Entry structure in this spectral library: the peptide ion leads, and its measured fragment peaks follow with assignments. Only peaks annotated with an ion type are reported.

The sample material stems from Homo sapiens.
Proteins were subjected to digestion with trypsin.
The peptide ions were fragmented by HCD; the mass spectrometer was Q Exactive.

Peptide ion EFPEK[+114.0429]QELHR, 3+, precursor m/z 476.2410
102.0556 -> I=19 = a1
110.0720 -> I=47 = imm H
120.0814 -> I=100 = imm F
175.1194 -> I=76 = y1
249.1239 -> I=78 = a2
312.1779 -> I=37 = y2
384.2045 -> I=22 = y8 3+
425.2634 -> I=26 = y3
575.8040 -> I=46 = y8 2+
682.3671 -> I=24 = y5
Match probability: 99%

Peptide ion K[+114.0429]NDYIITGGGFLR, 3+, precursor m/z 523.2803
120.0815 -> I=100 = imm F
175.1194 -> I=2 = y1
318.1816 -> I=2 = int. GFL
549.3168 -> I=2 = y5
606.3376 -> I=5 = y6
635.2803 -> I=2 = b4
707.3860 -> I=5 = y7
748.3633 -> I=3 = b5
Match probability: 99%

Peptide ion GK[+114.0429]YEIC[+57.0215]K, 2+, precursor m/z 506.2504
129.1027 -> I=51 = y1-H2O
130.0867 -> I=21 = y1-NH3
133.0434 -> I=13 = imm C(cam)
136.0761 -> I=8 = imm Y
147.1132 -> I=38 = y1
274.1224 -> I=13 = int. IC[+57.0215]
282.1569 -> I=5 = b2-H2O
283.1403 -> I=10 = b2-NH3
289.1332 -> I=15 = y2-H2O
290.1176 -> I=8 = y2-NH3
293.1136 -> I=24 = int. YE
300.1672 -> I=18 = b2
307.1438 -> I=96 = y2
406.1997 -> I=10 = int. YEI
420.2281 -> I=40 = y3
463.2308 -> I=7 = b3
477.7409 -> I=12 = y6 2+
531.2602 -> I=10 = y4-H2O
549.2714 -> I=26 = y4
566.2297 -> I=4 = int. YEIC[+57.0215]
712.3351 -> I=100 = y5
Match probability: 99%

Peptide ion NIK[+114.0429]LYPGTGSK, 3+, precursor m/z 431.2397
129.1028 -> I=81 = y1-H2O
130.0868 -> I=45 = y1-NH3
136.0762 -> I=100 = imm Y
147.1132 -> I=45 = y1
200.1397 -> I=52 = a2
228.1349 -> I=21 = b2
273.6481 -> I=35 = y6 2+
291.1670 -> I=14 = y3
449.2373 -> I=29 = y5
528.2798 -> I=14 = y6-H2O
546.2900 -> I=70 = y6
Match probability: 99%

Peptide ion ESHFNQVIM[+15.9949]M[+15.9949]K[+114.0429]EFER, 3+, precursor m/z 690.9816
110.0720 -> I=100 = imm H
120.0815 -> I=44 = imm F
175.1194 -> I=85 = y1
304.1624 -> I=25 = y2
336.1313 -> I=49 = b3-H2O
354.1408 -> I=28 = b3
451.2312 -> I=47 = y3
580.2744 -> I=76 = y4
725.3030 -> I=53 = b6-H2O
743.3127 -> I=61 = b6
822.4130 -> I=42 = y5
824.3740 -> I=24 = b7-H2O
842.3799 -> I=45 = b7
905.4537 -> I=32 = y6-CH4SO
1052.4855 -> I=40 = y7-CH4SO
Match probability: 90%